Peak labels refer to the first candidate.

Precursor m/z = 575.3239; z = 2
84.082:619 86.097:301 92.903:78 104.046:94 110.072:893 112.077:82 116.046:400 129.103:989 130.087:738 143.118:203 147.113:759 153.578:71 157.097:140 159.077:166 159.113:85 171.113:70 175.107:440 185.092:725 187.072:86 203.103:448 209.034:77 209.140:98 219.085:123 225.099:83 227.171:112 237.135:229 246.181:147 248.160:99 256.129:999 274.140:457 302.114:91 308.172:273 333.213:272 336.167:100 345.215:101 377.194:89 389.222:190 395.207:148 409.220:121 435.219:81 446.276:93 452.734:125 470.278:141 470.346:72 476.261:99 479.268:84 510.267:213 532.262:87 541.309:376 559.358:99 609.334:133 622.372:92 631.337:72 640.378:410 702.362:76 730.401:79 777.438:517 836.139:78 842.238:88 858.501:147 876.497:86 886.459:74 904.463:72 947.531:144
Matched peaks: y1+ +K = 147.113, y2+ +V = 246.181, y3+ +S = 333.213, y5+ +AH = 541.309, y6+ +V = 640.378, y7+ +H = 777.438, y7++ = 389.222, y8+ +V = 876.497, b2+ +TT = 203.103, b3+ +A = 274.140, b5+ +VH = 510.267, b6+ +V = 609.334, b8++ +AH = 409.220, b9+ +S = 904.463, b9++ = 452.734, y1-H2O+ = 129.103, y1-NH3+ = 130.087, y6-H2O+ = 622.372, y8-H2O+ = 858.501, b2-H2O+ = 185.092, b3-H2O+ = 256.129, b9-H2O+ = 886.459, a2+ = 175.107, int AV-CO = 143.118, int AV = 171.113, int VH-CO = 209.140, int HS = 225.099, int VH = 237.135, int AVH = 308.172, int VAHS = 395.207, imm. K-NH3 = 84.082, imm. H = 110.072
Likeliest peptide: TTAVHVAHSVK (confidence 0.99)
PTMs: none
Formula: C50H84N16O15
Precursor mass error: +2.6 ppm
Bonds covered: 8 of 10
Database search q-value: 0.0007
Species: Nitrospira moscoviensis
Order not fixed by the main ion series: A7-H8

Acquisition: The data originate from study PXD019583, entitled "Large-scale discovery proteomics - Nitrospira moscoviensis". Organism: Nitrospira moscoviensis. The sample: strain: M-1; genome: NZ_CP011801.1; material: cells; medium: NOB mineral salts medium with nitrite; setting: membrane bioreactor, steady state; extract: membrane protein fraction (DDM solubilised). Digestion protease: trypsin. The mass spectrometer was Q Exactive.